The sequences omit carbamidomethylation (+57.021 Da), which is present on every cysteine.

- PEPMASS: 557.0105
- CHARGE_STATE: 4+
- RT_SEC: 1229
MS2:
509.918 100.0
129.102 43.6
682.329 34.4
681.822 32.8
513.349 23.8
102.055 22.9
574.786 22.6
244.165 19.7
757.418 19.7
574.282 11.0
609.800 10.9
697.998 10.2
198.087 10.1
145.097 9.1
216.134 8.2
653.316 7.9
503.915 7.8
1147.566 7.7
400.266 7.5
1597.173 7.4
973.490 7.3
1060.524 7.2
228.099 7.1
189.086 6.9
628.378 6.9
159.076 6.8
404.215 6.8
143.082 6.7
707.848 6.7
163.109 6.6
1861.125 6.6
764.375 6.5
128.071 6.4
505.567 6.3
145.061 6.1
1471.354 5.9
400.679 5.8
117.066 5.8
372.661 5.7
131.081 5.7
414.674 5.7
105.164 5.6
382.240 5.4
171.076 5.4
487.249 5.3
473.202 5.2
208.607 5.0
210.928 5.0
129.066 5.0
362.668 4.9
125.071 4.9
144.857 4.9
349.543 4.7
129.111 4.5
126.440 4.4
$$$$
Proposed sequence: SKEESNSTGSASSSEEDIRPK, 99%
Modified residues: none
Theoretical neutral mass: 2224.0091 Da
Bond coverage: 12 of 20
From protein: Dentin matrix acidic phosphoprotein 1 (Dmp1, O55188)
Location: 452-472
Organism: Mus musculus
Observed mass: 2224.013 Da
Annotated peaks:
102.055  Imm-E
129.102  y1-H2O
216.134  b2
244.165  y2
372.661  b7-H2O²⁺
400.266  y3
487.249  y8²⁺
513.349  y4
574.282  y10²⁺
609.800  y11²⁺
628.378  y5
653.316  y12²⁺
681.822  y13²⁺
682.329  y13²⁺ 13C
757.418  y6
973.490  y8
1060.524  y9
1147.566  y10

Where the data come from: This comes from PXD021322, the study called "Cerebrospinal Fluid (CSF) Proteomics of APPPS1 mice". Taxonomy: Mus musculus. Sample conditions: material: cerebrospinal fluid; time: adult. Protease for the digest: trypsin. Which instrument and fragmentation? Q Exactive and HCD.